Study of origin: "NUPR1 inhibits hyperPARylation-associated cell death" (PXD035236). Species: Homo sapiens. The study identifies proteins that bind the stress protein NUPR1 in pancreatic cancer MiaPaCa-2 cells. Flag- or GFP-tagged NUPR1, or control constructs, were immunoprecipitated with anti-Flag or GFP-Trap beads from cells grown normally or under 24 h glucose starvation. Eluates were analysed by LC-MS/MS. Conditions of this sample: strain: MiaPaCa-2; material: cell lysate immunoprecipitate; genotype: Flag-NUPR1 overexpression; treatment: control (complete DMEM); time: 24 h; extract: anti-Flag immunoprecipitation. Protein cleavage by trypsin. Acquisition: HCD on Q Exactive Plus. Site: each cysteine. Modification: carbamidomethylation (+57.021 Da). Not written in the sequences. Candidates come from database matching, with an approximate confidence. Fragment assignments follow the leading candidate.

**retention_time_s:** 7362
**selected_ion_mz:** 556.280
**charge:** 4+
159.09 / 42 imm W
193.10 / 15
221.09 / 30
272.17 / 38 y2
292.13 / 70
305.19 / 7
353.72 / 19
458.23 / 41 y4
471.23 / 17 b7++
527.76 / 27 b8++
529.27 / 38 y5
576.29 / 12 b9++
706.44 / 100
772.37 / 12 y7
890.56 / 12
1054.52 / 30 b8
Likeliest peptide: LHFVHCFLPVAEGWAGEPR (0.90)
Mods: only the fixed ones; Chemical formula: C104H148N28O25S; Calculated mass: 2221.0891 Da; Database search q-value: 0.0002; From protein: Unconventional myosin-XVIIIa (MYO18A, Q92614); Precursor neutral mass: 2221.091 Da